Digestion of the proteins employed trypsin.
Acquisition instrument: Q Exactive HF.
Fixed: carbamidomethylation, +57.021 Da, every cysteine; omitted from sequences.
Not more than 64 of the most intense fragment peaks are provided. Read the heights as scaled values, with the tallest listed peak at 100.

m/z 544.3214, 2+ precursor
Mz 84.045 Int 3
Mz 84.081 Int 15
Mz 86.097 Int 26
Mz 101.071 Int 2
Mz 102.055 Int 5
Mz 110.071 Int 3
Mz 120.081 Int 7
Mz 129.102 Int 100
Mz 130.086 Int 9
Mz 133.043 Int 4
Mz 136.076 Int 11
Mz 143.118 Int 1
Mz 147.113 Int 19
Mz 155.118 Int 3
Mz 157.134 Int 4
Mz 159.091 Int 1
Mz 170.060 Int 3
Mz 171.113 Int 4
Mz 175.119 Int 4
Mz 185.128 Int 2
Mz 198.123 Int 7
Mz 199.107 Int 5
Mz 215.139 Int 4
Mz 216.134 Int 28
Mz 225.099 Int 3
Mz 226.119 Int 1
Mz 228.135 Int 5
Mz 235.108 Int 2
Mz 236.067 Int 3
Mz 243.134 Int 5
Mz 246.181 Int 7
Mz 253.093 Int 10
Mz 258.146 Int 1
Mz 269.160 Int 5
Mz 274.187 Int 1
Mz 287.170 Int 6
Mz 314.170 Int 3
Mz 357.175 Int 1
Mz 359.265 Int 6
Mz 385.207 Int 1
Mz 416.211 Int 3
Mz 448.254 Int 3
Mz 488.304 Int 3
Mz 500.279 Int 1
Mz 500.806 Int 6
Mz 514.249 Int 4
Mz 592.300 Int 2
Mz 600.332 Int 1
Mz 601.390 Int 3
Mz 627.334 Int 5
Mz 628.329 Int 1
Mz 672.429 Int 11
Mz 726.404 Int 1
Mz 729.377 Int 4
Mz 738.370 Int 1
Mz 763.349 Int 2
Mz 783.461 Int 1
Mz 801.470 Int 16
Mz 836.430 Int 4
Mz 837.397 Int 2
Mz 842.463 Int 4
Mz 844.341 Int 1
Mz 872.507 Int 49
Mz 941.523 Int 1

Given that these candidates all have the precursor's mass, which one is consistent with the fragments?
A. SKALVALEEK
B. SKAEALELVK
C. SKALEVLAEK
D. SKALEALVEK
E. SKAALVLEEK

B.

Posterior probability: 99%
Peaks accounted for: 129.10 is y1-H2O; 872.51 is y8; 216.13 is b2; 86.10 is immonium L/I; 147.11 is y1; 801.47 is y7; 84.08 is immonium K-NH3; 672.43 is y6; 130.09 is y1-NH3; 198.12 is b2-H2O; 246.18 is y2; 359.27 is y3; 500.81 is y9(2+); 287.17 is b3; 269.16 is b3-H2O; 199.11 is b2-NH3; 102.06 is immonium E; 243.13 is internal-LE; 729.38 is b7; 842.46 is b8; 215.14 is internal-LE-CO; 157.13 is internal-AL-CO; 601.39 is y5; 488.30 is y4; 84.05 is immonium E-H2O; 314.17 is internal-EAL; 416.21 is b4; 185.13 is internal-AL; 385.21 is internal-AEAL; 941.52 is b9; 600.33 is b6; 783.46 is y7-H2O